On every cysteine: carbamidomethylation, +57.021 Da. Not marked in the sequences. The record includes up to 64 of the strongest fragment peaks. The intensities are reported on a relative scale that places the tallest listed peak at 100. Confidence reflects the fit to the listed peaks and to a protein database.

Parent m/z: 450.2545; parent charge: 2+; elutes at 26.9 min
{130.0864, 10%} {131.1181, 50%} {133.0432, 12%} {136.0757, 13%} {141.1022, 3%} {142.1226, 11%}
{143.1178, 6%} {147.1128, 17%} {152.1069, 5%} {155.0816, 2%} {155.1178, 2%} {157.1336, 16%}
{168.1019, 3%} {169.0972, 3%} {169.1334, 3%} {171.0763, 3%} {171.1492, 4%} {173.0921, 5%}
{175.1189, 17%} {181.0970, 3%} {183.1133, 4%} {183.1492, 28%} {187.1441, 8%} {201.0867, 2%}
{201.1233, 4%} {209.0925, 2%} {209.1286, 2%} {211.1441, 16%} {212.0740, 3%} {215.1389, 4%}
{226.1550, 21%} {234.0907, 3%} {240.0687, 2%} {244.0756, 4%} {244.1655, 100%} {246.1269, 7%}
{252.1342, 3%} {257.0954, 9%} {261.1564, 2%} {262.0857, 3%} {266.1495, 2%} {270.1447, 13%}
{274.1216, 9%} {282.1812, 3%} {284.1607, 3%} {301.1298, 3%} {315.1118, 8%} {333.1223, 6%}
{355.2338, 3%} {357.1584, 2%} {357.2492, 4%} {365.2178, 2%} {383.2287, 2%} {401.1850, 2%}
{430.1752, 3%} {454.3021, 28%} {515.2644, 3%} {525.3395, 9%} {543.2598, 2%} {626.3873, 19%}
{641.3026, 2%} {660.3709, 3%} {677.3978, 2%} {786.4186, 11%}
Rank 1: LCTAPLPK
Est. probability: 99%
Calculated monoisotopic mass: 898.4946 Da; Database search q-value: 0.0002; From protein: Complement factor properdin (CFP, F6SP74); Location: 405-412; Neutral mass: 898.494 Da; Residues whose order the peaks leave open: none
Peak identities: y1-NH3+ at 130.09; Imm-C(cam) at 133.04; y1+ at 147.11; y2-H2O+ at 226.16; y2+ at 244.17; a2+ at 246.13; int(TAP-H2O) at 252.13; int(TAP) at 270.14; b2+ at 274.12; int(APL) at 282.18; int(CTA-H2O) at 315.11; int(CTA) at 333.12; b3-H2O+ at 357.16; y3+ at 357.25; int(TAPL) at 383.23; int(CTAP) at 430.18; y4+ at 454.30; a5+ at 515.26; y5+ at 525.34; b5+ at 543.26; y6+ at 626.39; y7+ at 786.42

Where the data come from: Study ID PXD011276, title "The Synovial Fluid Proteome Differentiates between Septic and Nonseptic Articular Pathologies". Sample from Equus caballus. Experimental condition: material: synovial fluid; health: healthy; collection: post mortem, abattoir; extract: ProteoMiner low-abundance protein enrichment, on-bead tryptic digest. For digestion, trypsin was used. Instrument: Q Exactive.